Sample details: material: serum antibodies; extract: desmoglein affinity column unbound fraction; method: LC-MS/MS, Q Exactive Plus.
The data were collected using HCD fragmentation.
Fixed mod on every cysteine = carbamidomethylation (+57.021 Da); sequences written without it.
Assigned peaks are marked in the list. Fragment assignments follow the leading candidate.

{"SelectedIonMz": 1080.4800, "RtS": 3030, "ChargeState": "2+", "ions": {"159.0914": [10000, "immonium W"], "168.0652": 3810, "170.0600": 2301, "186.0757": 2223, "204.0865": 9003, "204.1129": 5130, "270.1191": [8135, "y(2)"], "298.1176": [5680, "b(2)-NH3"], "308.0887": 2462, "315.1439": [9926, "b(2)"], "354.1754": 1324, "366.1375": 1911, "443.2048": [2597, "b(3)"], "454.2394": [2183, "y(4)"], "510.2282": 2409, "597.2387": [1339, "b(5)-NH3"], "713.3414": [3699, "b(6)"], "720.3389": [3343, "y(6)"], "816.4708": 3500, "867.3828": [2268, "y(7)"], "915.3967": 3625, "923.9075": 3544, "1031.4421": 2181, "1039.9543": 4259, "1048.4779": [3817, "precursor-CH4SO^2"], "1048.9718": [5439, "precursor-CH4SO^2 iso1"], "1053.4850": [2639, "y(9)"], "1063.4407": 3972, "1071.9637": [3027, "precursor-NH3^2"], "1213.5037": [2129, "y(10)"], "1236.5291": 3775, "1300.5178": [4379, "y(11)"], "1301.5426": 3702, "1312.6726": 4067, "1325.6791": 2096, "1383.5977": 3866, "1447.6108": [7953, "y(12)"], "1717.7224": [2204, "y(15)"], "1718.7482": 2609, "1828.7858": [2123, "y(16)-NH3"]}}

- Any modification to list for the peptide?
  Yes. Modification entry: oxidation on M12.

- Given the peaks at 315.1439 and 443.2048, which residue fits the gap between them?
  The gap equals 128.0609 and corresponds to glutamine (Q), which has a residue mass of 128.0586.

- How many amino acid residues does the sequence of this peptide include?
  18 amino acid residues.

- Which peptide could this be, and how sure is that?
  {"WQQGNVFSCSVM[Oxidation]HEALHN": "90%"}

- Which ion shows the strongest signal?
  Peak m/z 159.0914 -> immonium W: the immonium ion of tryptophan.

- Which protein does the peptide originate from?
  Immunoglobulin gamma-1 heavy chain (P0DOX5), residues 419 to 436 (other genes whose proteins hold it: 2).